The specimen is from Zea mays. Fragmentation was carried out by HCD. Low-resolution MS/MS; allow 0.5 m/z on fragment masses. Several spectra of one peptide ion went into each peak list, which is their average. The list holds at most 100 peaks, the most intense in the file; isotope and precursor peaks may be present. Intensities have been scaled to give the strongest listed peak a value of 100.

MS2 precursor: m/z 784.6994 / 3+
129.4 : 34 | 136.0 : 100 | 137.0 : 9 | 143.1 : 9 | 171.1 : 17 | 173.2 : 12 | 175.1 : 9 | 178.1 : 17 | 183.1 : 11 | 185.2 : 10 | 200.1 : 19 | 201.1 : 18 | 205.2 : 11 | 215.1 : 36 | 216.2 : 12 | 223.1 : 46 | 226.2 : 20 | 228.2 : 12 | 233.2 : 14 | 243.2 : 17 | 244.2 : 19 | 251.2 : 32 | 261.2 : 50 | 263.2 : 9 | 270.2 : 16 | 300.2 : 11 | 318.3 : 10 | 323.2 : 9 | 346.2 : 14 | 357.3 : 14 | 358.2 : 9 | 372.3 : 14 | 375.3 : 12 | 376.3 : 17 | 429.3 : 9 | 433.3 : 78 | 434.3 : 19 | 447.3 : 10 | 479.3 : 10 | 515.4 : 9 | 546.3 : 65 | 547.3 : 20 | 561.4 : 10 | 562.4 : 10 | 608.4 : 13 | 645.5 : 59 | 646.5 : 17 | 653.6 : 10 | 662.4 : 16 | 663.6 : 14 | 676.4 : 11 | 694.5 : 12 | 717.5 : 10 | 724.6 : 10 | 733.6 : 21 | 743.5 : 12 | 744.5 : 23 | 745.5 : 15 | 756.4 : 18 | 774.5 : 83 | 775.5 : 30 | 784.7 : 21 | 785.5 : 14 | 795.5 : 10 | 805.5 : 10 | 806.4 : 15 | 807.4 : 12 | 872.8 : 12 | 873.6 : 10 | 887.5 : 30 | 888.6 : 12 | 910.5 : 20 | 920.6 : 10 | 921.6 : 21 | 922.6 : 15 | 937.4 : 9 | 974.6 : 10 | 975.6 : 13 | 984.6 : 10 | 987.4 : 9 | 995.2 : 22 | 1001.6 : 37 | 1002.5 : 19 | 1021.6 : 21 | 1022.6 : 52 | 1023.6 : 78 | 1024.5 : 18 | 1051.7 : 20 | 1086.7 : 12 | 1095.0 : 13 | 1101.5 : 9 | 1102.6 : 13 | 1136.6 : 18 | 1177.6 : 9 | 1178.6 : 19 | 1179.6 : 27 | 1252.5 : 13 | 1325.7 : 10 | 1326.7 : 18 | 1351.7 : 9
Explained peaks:
- 136.0: immonium Y
- 223.1: a2
- 233.2: b2-18
- 243.2: y2-18
- 244.2: y2-17
- 251.2: b2
- 261.2: y2
- 346.2: b3-18
- 376.3: y3
- 433.3: y4
- 434.3: y4 M+1
- 479.3: b4
- 546.3: y5
- 547.3: y5 M+1
- 608.4: b5
- 645.5: y6
- 646.5: y6 M+1
- 676.4: b12^2
- 694.5: y13^2
- 733.6: b13^2
- 756.4: y7-18
- 774.5: y7
- 775.5: y7 M+1
- 887.5: y8
- 888.6: y8 M+1
- 937.4: y17^2 or a8
- 984.6: y9-17
- 995.2: y18^2
- 1001.6: y9
- 1002.5: y9 M+1
- 1051.7: y19^2
- 1252.5: b11
- 1351.7: b12
Potential peptides:
1. YSLDENDKDDGVNIEVIGDNK, probability 99%
Modified residues: none
Formula: C98H154N26O41
Matched intensity: 48%